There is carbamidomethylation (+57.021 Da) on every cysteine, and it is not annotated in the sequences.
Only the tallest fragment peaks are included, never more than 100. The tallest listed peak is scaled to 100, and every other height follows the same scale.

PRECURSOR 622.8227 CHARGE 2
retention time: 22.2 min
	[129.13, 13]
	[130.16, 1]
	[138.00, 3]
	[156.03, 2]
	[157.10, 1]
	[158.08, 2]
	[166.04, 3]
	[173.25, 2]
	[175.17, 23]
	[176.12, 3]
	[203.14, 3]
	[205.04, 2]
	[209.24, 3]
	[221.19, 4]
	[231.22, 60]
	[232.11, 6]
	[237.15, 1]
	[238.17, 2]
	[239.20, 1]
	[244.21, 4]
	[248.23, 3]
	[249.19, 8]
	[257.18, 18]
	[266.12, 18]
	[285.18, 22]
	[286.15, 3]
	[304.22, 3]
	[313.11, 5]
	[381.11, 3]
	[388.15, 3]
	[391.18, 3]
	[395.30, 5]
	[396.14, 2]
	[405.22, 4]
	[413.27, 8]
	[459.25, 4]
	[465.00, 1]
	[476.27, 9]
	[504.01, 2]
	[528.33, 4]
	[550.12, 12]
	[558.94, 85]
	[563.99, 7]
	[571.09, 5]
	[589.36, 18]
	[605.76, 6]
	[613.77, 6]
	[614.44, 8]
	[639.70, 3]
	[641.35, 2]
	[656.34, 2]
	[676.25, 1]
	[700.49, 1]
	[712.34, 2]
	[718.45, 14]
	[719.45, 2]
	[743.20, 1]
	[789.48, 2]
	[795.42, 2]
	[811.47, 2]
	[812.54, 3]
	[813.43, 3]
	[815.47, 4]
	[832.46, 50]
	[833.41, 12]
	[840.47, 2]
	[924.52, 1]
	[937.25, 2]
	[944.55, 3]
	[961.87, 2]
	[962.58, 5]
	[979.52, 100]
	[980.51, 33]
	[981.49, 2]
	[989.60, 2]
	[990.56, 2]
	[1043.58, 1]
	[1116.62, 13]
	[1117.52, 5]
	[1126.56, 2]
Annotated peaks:
- 158.08: y1-17
- 175.17: y1
- 238.17: a2
- 248.23: b2-18
- 249.19: b2-17
- 266.12: b2
- 304.22: y2
- 388.15: y3-17
- 395.30: b3-18
- 405.22: y3
- 413.27: b3
- 459.25: y4-17
- 476.27: y4
- 558.94: y9^2
- 589.36: y5
- 656.34: b5
- 718.45: y6
- 719.45: y6 M+1
- 812.54: a7
- 815.47: y7-17
- 832.46: y7
- 833.41: y7 M+1
- 840.47: b7
- 962.58: y8-17
- 979.52: y8
- 980.51: y8 M+1
- 1116.62: y9
- 1117.52: y9 M+1
Plausible peptides:
1) KHFNELATER, near certain, 99%
Modified residues: none
Elemental formula: C54H85N17O17
Share of listed intensity explained: 63%
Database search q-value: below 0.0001
Precursor neutral mass: 1243.631 Da
Residues whose order the peaks leave open: none

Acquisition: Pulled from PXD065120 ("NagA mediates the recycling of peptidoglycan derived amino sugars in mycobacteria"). The sample was obtained from Mycolicibacterium smegmatis. enzyme=trypsin. Instrument = Orbitrap Fusion. Fragment masses are of low resolution, good to about 0.5 m/z.